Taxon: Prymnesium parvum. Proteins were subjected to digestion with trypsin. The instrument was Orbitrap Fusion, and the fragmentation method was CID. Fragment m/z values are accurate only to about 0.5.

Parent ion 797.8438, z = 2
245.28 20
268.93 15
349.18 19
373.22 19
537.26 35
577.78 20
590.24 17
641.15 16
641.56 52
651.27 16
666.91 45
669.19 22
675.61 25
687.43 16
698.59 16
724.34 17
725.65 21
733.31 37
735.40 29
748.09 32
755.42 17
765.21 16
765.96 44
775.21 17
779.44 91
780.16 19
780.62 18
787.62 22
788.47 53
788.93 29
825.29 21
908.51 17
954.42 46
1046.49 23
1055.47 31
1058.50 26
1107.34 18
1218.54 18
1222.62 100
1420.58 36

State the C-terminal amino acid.
That is arginine (R).

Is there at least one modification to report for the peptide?
Yes, the peptide carries oxidation on M7 and oxidation on M10.

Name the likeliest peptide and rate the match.
VYNYTEM(ox)EQM(ox)VR - confident, 99%

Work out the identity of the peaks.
{"825.29": "y(6)", "954.42": "y(7)", "1055.47": "y(8)", "1218.54": "y(9)", "666.91": "y(10) 2+", "748.09": "y(11) 2+", "1046.49": "b(8)", "1420.58": "b(11)", "245.28": "b(2)-H2O", "349.18": "a(3)", "788.47": "prec-H2O 2+"}